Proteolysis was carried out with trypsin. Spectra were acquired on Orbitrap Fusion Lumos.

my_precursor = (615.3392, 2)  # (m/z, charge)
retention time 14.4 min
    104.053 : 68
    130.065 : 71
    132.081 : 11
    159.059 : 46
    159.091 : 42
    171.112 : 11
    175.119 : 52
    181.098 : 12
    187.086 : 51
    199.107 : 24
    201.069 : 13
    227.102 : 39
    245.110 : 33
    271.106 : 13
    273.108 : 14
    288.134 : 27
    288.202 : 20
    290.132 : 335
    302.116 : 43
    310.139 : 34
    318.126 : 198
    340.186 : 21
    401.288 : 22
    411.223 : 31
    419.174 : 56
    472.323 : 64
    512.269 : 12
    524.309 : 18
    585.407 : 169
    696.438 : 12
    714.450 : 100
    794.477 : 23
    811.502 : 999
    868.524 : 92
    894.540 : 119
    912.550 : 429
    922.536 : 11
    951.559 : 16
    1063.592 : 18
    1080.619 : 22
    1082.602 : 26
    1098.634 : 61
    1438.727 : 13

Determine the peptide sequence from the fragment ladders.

The precursor sits at m/z 615.3392 with charge 2+, so the neutral mass is 1228.664 Da.

y ions in order from the C-terminus, measured from water plus a proton (19.018):
y1 175.119: +156.101 = R
y2 288.202: +113.083 = L/I
y3 401.288: +113.086 = L/I
y4 472.323: +71.035 = A
y5 585.407: +113.084 = L/I
y6 714.450: +129.043 = E
y7 811.502: +97.052 = P
y8 912.550: +101.048 = T
y9 1098.634: +186.084 = W
Remaining mass between the last y ion and MH+: 131.04 = M

b series (read from the N-terminus; start 1.007, a proton):
b2 318.126: +317.119 = maybe M + W; order not shown
b3 419.174: +101.048 = T

Matched peptide: MWTPELAILR. Calculated mass: 1228.664 Da. The ladders do not distinguish L from I.

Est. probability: 0.99
Identified fragments:
- 811.502: y7
- 912.550: y8
- 290.132: a2
- 318.126: b2
- 585.407: y5
- 894.540: y8-18
- 714.450: y6
- 104.053: imm. M
- 472.323: y4
- 1098.634: y9
- 419.174: b3
- 175.119: y1
- 159.091: imm. W
- 227.102: int. PE
- 411.223: int. PELA
- 288.134: int. WT
- 199.107: int. TP
- 794.477: y7-17
- 401.288: y3
- 1080.619: y9-18
- 340.186: int. PEL
- 288.202: y2
- 524.309: int. PELAI
- 181.098: int. TP-18
- 696.438: y6-18
- 171.112: int. TP-28